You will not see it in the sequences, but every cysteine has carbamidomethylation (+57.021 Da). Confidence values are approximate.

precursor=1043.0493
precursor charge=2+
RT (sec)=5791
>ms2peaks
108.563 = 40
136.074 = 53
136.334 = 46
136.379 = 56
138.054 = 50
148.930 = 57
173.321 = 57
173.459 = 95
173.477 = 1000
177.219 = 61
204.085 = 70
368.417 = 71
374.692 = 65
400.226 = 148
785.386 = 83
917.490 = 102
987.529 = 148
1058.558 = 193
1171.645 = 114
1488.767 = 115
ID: GLPSEITSEIAAGFAQLPQR
Estimated confidence: 90%
Molecular formula: C92H149N25O30
Theoretical neutral mass: 2084.0902 Da
Precursor mass error: -3.0 ppm
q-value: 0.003
Precursor neutral mass: 2084.084 Da
Fragment assignments: y3+ at 400.226 | b8+ at 785.386 | y9+ at 987.529 | y10+ at 1058.558 | y11+ at 1171.645 | y14+ at 1488.767

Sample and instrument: The material is from Labeo rohita. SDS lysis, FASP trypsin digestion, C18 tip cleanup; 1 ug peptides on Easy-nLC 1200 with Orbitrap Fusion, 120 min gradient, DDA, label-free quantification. Sample details: material: intestine tissue; treatment: vehicle (PBS injection); time: 48 hours post infection. Digest: trypsin. Mass spectrometer: Orbitrap Fusion. Fragmentation method: HCD.